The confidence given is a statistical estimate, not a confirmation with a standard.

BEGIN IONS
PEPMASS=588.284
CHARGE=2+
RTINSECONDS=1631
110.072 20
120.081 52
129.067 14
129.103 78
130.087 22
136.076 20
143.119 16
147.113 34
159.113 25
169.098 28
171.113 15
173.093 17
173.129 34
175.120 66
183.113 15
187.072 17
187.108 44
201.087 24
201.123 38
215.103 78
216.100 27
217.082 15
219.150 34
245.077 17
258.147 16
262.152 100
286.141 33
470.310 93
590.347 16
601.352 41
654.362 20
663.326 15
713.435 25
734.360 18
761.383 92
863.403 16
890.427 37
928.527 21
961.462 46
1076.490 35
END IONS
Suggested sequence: VDAEC(cam)VPMVR (0.99)
Mods: carbamidomethylation on C5
Explained intensity: 35%
Bonds covered: 6 of 9
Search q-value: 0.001
Protein's organism: Homo sapiens
Neutral mass: 1174.553 Da
Residues the ladder does not order: V6-V9
Matched peaks:
* 761.383 = y6
* 215.103 = b2
* 175.120 = y1
* 961.462 = y8
* 187.108 = a2
* 601.352 = y5
* 890.427 = y7
* 1076.490 = y9
* 286.141 = b3
* 258.147 = a3

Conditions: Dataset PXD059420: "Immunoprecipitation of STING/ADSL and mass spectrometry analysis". This sample is of Homo sapiens origin. The sample: strain: BT-549; material: cells; genotype: Flag-STING expression; treatment: anti-Flag immunoprecipitation. The protease here was trypsin. Tandem mass spectra were obtained on LTQ Orbitrap Elite by means of HCD fragmentation.